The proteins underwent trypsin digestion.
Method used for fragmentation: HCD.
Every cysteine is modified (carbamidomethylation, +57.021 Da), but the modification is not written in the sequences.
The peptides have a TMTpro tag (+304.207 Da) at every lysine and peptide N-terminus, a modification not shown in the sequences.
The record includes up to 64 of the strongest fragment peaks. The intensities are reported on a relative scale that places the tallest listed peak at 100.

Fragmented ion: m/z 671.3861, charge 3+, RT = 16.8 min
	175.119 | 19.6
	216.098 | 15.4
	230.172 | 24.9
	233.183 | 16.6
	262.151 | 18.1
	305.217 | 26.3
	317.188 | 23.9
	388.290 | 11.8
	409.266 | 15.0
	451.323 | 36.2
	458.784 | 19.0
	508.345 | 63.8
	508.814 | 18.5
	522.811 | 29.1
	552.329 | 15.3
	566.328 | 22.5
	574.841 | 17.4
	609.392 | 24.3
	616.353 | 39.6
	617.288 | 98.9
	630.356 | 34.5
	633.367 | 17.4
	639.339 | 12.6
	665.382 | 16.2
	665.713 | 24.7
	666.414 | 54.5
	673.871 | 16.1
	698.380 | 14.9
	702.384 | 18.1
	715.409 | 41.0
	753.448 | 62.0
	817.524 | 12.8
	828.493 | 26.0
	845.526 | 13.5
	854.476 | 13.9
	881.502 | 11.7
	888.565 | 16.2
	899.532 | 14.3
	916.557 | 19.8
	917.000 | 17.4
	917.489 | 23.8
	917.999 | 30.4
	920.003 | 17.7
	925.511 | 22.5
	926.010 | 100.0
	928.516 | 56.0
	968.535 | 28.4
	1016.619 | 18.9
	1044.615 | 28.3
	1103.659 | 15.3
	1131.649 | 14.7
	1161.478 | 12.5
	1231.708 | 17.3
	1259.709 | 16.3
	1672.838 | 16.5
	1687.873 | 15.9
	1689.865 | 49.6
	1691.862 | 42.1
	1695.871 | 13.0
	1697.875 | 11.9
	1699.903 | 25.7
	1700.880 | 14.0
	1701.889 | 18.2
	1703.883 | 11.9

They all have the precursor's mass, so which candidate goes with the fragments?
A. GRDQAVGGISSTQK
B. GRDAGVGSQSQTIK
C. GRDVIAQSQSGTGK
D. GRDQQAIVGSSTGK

Best fit: C

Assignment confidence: almost certain
Ion assignments:
y2 508.345
y5 753.448
y4 666.414
b4-NH3 715.409
y1 451.323
b9²⁺ 630.356
b7²⁺ 522.811
y7 968.535
b7 1044.615
whole tag 305.217
b5-NH3 828.493
p-NH3³⁺ 665.713
y3 609.392
b3²⁺ 317.188
b8²⁺ 566.328
b6 916.557
b6²⁺ 458.784
a7 1016.619
b11²⁺ 702.384
b3 633.367
a9 1231.708
b9 1259.709
a6 888.565
p-H2O³⁺ 665.382
b10²⁺ 673.871
internal QS 216.098
a8 1103.659
b8 1131.649
b6-NH3 899.532
b5 845.526
a5 817.524
y6 881.502